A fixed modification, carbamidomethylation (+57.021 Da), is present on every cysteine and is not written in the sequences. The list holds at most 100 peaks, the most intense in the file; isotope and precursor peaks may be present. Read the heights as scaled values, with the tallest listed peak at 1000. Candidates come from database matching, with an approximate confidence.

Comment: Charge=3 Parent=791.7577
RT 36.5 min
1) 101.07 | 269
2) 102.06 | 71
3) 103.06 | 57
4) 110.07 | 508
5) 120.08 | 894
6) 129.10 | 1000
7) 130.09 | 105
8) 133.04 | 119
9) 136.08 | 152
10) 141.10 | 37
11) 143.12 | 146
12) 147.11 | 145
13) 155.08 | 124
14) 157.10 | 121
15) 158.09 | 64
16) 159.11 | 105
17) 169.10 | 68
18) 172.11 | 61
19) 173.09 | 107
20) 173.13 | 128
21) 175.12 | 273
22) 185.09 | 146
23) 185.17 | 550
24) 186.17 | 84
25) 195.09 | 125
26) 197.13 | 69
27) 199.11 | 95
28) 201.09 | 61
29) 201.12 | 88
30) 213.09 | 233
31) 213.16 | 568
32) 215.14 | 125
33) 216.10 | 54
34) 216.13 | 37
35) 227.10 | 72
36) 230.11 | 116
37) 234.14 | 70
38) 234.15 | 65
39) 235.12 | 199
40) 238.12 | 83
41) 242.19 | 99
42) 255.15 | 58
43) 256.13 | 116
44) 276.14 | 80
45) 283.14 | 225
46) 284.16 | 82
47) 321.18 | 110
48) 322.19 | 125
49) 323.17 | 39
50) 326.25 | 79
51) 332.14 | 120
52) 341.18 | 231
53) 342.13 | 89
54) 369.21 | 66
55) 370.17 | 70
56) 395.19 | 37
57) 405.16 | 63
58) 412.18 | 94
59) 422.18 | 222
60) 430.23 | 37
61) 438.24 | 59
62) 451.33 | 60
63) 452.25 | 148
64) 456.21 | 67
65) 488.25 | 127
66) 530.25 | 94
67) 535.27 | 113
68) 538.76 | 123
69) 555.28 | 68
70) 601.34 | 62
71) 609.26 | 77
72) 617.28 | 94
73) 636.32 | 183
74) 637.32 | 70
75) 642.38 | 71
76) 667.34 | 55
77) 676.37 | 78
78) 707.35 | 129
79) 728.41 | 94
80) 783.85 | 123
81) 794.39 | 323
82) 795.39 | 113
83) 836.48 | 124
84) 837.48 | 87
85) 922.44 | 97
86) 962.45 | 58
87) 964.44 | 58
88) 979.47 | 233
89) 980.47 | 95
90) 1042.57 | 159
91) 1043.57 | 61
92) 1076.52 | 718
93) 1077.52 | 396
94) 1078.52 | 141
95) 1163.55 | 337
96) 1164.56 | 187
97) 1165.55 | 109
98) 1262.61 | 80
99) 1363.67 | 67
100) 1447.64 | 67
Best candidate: IVLTQSPASLTVSPGQSATISCR (confidence 0.99)
Precursor error: +6.0 ppm; Backbone bonds with an ion: 14 of 22; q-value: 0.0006; Protein match: Ig-like domain-containing protein (F6TED1); Organism: Equus caballus; Measured neutral mass: 2372.251 Da; Cleavage: one end was not made by the enzyme; Residues the ladder does not order: I1-V2, T4-S6, P7-L10, T11-V12, S21-C22
Peak labels:
- imm. Q, 101.07
- imm. C(cam), 133.04
- y1-NH3, 158.09
- y1, 175.12
- a2, 185.17
- a2+i, 186.17
- b2, 213.16
- internal-SPA-H2O, 238.12
- internal-SPA, 256.13
- internal-PGQ, 283.14
- internal-VSP, 284.16
- b3, 326.25
- internal-VSPG, 341.18
- internal-PASL, 369.21
- internal-SPGQ, 370.17
- y3-NH3, 405.16
- y3, 422.18
- internal-LTQS, 430.23
- y10-NH3(2+), 530.25
- y4, 535.27
- y10(2+), 538.76
- y5, 636.32
- y5+i, 637.32
- b6, 642.38
- y6, 707.35
- y7, 794.39
- y7+i, 795.39
- y8, 922.44
- y9, 979.47
- y9+i, 980.47
- y10, 1076.52
- y10+i, 1077.52
- y10+2i, 1078.52
- y11, 1163.55
- y11+i, 1164.56
- y11+2i, 1165.55
- y13, 1363.67

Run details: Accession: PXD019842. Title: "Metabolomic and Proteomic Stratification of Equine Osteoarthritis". This one is from Equus caballus. Experimental condition: material: synovial fluid; extract: native (no depletion). Digestion enzyme: trypsin. MS instrument: Q Exactive.